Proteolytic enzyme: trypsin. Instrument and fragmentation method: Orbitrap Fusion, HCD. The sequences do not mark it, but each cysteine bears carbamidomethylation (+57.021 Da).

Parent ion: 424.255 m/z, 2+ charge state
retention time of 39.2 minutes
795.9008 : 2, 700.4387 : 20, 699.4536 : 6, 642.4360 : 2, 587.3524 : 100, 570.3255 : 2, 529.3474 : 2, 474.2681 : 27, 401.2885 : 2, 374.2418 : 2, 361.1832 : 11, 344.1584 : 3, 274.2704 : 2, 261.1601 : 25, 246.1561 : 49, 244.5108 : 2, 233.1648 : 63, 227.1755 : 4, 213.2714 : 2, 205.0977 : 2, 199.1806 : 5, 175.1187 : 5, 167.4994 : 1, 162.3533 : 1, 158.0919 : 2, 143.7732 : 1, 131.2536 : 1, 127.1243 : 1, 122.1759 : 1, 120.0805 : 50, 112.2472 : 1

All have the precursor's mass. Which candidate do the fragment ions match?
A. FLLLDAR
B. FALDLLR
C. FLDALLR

A = FLLLDAR.

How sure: very strong
Fragment ions: 120.0805 Imm-F; 158.0919 y1-NH3; 175.1187 y1; 199.1806 int LL-CO; 227.1755 int LL; 233.1648 a2; 246.1561 y2; 261.1601 b2; 344.1584 y3-NH3; 361.1832 y3; 374.2418 b3; 474.2681 y4; 570.3255 y5-NH3; 587.3524 y5; 700.4387 y6